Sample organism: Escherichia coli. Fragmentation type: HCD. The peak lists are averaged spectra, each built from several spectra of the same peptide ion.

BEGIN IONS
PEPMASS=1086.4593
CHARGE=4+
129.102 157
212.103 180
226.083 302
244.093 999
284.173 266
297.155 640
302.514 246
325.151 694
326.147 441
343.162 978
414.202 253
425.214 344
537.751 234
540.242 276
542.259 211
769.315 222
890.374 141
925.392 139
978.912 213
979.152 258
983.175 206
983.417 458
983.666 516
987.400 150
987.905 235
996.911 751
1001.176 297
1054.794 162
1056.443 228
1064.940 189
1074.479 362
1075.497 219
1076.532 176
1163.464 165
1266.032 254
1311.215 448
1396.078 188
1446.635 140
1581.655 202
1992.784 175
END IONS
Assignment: ENVAPNNVDNN(+0.98)GVNTGSDGTMLHPDGSSMNNDGMTKDEEHK (0.15); or ENVAPNNVDNNGVNTGSDGTMLHPDGSSMN(+0.98)NDGMTKDEEHK (0.15); or ENVAPNNVDNNGVNTGSDGTMLHPDGSSMNN(+0.98)DGMTKDEEHK (0.10); or ENVAPNNVDNNGVN(+0.98)TGSDGTMLHPDGSSMNNDGMTKDEEHK (0.10); or none of these (0.50)
Explained peaks (top candidate):
129.102	y1-H2O
212.103	internal PN
226.083	b2-H2O
244.093	b2
284.173	y2
325.151	b3-H2O
326.147	internal PNN
343.162	b3
414.202	b4
425.214	internal PNNV
537.751	y9++
540.242	internal PNNVD
542.259	y4
890.374	y16++
987.400	y18-H2O++
987.905	y18-NH3++
1064.940	y19++
1074.479	y9
1075.497	y9 13C
1266.032	y23++